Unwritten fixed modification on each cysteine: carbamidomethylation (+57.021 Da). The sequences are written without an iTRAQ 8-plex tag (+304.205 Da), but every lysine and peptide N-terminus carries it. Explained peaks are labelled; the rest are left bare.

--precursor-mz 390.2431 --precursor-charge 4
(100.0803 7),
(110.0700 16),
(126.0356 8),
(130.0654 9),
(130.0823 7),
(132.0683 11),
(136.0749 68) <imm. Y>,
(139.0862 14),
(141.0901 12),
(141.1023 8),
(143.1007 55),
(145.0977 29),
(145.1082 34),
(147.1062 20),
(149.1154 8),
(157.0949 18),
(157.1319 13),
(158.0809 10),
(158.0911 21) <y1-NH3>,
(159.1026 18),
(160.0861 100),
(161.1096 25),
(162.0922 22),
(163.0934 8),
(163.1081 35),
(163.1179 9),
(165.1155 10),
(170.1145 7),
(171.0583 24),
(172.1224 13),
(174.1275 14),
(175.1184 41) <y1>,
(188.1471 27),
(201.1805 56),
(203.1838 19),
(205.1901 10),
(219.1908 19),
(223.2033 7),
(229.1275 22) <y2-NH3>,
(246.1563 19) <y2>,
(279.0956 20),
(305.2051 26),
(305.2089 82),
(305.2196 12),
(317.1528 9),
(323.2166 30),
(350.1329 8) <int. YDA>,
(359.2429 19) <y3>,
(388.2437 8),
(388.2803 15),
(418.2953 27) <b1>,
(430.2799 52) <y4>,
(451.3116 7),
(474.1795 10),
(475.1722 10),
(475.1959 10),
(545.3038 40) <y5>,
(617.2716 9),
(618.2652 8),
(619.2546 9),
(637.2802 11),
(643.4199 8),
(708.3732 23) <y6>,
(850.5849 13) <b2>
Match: IKYDAIAR [almost certain, 99%]
Error: -4.3 ppm
Matched intensity: 26%
Bonds covered: 7 of 7
Species: Mus musculus
Stretches of unproven order: none

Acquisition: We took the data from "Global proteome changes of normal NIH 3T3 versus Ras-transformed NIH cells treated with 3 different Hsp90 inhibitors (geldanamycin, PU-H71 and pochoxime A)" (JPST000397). The sample under study is from Mus musculus. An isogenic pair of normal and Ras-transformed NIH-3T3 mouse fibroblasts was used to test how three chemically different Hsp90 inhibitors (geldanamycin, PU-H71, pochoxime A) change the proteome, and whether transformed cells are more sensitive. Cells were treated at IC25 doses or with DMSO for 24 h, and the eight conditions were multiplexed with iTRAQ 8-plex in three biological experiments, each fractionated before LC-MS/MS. Recorded for this sample: material: cultured fibroblast cells; time: 24 h treatment; medium: DMEM with 10% fetal bovine serum; mixed in run: normal NIH-3T3 and Ras-transformed NIH-3T3 cells treated with vehicle (DMSO), geldanamycin, PU-H71 or pochoxime A. The enzyme used for digestion was trypsin. Acquisition was done on TripleTOF 5600.